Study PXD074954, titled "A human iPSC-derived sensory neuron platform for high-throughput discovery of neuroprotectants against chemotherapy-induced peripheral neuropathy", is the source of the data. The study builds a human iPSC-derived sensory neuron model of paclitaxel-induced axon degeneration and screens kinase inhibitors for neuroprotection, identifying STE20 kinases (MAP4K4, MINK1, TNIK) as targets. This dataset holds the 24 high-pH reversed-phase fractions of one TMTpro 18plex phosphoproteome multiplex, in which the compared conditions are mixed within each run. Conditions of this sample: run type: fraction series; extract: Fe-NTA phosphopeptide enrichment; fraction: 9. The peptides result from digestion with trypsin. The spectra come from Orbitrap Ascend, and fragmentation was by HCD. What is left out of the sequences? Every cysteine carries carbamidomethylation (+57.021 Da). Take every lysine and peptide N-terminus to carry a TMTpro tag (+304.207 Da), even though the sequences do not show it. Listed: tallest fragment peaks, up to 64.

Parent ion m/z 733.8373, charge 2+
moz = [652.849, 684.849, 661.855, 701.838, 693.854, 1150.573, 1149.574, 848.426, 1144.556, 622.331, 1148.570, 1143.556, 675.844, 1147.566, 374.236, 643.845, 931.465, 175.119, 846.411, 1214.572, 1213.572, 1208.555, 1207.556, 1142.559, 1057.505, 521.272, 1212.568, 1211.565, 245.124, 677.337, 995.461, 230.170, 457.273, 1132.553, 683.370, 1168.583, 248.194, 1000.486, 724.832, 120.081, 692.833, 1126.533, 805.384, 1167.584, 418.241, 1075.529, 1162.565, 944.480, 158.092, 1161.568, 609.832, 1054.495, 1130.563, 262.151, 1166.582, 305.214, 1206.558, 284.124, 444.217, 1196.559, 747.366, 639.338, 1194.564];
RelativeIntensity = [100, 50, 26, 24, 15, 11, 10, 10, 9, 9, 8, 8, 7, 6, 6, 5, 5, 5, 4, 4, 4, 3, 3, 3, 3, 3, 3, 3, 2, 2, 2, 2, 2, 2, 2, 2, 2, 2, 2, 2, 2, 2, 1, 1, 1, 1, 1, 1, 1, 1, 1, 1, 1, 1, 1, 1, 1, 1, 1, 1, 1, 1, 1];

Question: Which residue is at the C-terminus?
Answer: Arginine, symbol R.

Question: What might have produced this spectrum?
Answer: S(ph)M(ox)PEGFGVSR
Posterior probability: 99%
Next best: none

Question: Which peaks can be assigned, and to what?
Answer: 120.081 is imm(F), 158.092 is y1-17, 175.119 is y1, 245.124 is y2-17, 262.151 is y2, 284.124 is int PEG, 305.214 is cleaved tag, 418.241 is y4, 444.217 is a1, 521.272 is b2-98, 622.331 is y6, 684.849 is precursor-98^2, 701.838 is precursor-64^2, 724.832 is precursor-18^2, 747.366 is b4-98, 848.426 is y8, 931.465 is y9-64, 995.461 is y9

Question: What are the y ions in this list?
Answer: y1, y2, y4, y6, y8 and y9.